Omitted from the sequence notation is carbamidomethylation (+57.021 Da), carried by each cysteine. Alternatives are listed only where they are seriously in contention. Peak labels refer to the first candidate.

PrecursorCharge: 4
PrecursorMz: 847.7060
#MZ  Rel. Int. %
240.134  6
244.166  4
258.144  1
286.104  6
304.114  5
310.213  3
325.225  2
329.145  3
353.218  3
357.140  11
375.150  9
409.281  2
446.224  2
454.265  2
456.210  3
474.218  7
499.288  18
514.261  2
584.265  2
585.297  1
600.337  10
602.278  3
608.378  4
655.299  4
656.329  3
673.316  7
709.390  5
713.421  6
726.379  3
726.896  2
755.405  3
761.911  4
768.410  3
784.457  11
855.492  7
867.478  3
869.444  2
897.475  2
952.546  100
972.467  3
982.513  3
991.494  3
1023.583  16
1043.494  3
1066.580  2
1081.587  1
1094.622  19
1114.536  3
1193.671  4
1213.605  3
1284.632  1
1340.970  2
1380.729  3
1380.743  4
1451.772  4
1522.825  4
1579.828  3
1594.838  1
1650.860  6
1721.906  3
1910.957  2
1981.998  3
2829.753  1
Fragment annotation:
240.13	internal-AAP
244.17	y2
258.14	internal-SAV
286.10	b3-H2O
304.11	b3
310.21	internal-PVL
329.15	internal-DAAA
353.22	internal-PAAI
357.14	b4-H2O
375.15	b4
409.28	internal-PVLV
446.22	a5
454.27	internal-PAAIT
456.21	b5-H2O
474.22	b5
499.29	y5
584.27	b7-H2O
600.34	y6
602.28	b7
655.30	b8-H2O
673.32	b8
713.42	y7
784.46	y8
855.49	y9
869.44	b10
952.55	y10
982.51	b11
1023.58	y11
1081.59	b12
1094.62	y12
1650.86	b17-NH3
1910.96	b19
1982.00	b20
Suggested sequence: TDSAVGAAPVLVTEEVKQDAAAAVAAPAAITPSAPK
Estimated confidence: 99%
Molecular formula: C148H247N39O51
Error: +0.5 ppm
Matched intensity: 78%
Bonds covered: 19 of 35
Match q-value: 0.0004
Observed mass: 3386.795 Da
Order taken from the database: T1-S3, G6-A7, P9-V10, T13-D19, A21-V24, P32-A34, P35-K36

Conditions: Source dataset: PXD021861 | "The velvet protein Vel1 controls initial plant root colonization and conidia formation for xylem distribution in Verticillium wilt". The sample was prepared from Verticillium dahliae JR2. Mycelium grown 72 h in potato dextrose medium; lysate GFP-Trap pull-down, glycine elution, chloroform-methanol precipitation, RapiGest, trypsin digestion, StageTip cleanup; nanoLC on PepMap C18 50 cm column, Q Exactive HF, HCD, label-free quantification. Recorded for this sample: strain: JR2; material: mycelium; medium: potato dextrose medium; time: 72 h growth; extract: GFP-Trap affinity pull-down. Enzyme used for proteolysis: trypsin. Recorded on Q Exactive HF. Fragments with a clear isotope pattern were recalculated as singly charged ions.